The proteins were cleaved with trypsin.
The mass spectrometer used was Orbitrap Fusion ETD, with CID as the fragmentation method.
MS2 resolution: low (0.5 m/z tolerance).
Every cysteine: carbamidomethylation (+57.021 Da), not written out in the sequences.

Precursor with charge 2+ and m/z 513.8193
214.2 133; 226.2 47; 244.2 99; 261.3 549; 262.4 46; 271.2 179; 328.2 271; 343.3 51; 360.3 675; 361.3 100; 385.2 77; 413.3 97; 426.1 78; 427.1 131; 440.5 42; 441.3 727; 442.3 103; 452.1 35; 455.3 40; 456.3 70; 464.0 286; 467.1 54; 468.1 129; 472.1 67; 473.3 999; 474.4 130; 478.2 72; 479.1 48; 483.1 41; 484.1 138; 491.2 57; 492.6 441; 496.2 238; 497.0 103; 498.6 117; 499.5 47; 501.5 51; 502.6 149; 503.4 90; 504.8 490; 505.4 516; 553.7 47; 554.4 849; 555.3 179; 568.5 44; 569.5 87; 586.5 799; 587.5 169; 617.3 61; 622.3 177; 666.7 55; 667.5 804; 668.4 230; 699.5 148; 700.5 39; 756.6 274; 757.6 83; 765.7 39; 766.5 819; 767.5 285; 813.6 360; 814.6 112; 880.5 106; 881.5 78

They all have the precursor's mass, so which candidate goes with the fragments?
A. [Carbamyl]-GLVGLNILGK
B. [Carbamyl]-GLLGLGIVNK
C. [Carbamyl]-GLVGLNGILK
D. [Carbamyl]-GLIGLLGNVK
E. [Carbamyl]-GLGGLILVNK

E
Matched b and y ions by option: 5 for A, 12 for B, 6 for C, 8 for D and 16 for E.

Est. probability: 0.90
Peak identities:
* 214.2 = b2
* 244.2 = y2-NH3
* 261.3 = y2
* 271.2 = b3
* 328.2 = b4
* 343.3 = y3-NH3
* 360.3 = y3
* 361.3 = y3 isotope
* 441.3 = b5
* 442.3 = b5 isotope
* 456.3 = y4-NH3
* 464.0 = y9^2+
* 473.3 = y4
* 474.4 = y4 isotope
* 504.8 = p-H2O^2+
* 554.4 = b6
* 555.3 = b6 isotope
* 568.5 = y5-H2O
* 569.5 = y5-NH3
* 586.5 = y5
* 587.5 = y5 isotope
* 667.5 = b7
* 668.4 = b7 isotope
* 699.5 = y6
* 700.5 = y6 isotope
* 756.6 = y7
* 757.6 = y7 isotope
* 766.5 = b8
* 767.5 = b8 isotope
* 813.6 = y8
* 814.6 = y8 isotope
* 880.5 = b9